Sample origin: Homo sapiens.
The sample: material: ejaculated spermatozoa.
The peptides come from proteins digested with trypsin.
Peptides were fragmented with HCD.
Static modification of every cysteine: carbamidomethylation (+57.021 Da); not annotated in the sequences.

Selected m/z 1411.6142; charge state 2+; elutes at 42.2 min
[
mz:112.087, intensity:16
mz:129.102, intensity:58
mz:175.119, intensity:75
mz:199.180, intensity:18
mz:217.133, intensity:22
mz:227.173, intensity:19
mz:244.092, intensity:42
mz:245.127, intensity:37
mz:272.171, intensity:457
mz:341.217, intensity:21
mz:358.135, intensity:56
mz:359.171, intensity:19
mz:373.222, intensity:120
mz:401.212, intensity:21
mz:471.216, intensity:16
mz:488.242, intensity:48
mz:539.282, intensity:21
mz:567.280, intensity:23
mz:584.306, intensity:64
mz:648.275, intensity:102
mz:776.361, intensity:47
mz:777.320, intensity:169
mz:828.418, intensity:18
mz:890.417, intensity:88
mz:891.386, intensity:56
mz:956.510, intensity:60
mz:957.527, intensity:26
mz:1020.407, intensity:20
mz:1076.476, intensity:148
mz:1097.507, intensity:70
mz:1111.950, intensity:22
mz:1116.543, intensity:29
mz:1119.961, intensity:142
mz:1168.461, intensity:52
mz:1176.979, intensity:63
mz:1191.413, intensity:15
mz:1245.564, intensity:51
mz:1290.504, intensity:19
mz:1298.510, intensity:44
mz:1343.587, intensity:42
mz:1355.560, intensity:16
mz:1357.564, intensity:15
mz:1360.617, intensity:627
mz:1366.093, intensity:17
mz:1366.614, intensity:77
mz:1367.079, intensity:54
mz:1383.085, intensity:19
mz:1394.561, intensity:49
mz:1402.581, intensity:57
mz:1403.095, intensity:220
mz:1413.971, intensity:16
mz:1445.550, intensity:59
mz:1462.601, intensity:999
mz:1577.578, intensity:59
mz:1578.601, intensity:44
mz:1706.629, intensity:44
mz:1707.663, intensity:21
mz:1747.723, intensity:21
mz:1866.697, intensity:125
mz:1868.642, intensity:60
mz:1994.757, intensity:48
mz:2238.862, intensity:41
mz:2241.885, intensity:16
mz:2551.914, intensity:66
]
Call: LLNENPFKCEDPCEGENKCSEPR (0.99)
Modifications: only the fixed ones
Mass error: +1.2 ppm
Backbone bonds with an ion: 16 of 22
Taxon: Homo sapiens
Neutral mass: 2821.214 Da
Ions assigned:
ion	m/z
imm(R-NH3)	112.087
y1	175.119
a2	199.180
int. PF-CO	217.133
b2	227.173
int. NE	244.092
int. PF	245.127
y2	272.171
b3	341.217
int. NEN	358.135
int. NPF	359.171
int. PFK	373.222
y3	401.212
y4-NH3	471.216
y4	488.242
b5-NH3	567.280
b5	584.306
y5	648.275
y6	776.361
int. PFKCED	777.320
b7	828.418
y7	890.417
b8	956.510
y9	1076.476
b9	1116.543
y18^2+	1119.961
y19-NH3^2+	1168.461
y19^2+	1176.979
y21^2+	1298.510
b11-NH3	1343.587
b11	1360.617
precursor-NH3^2+	1403.095
y12	1462.601
y15	1866.697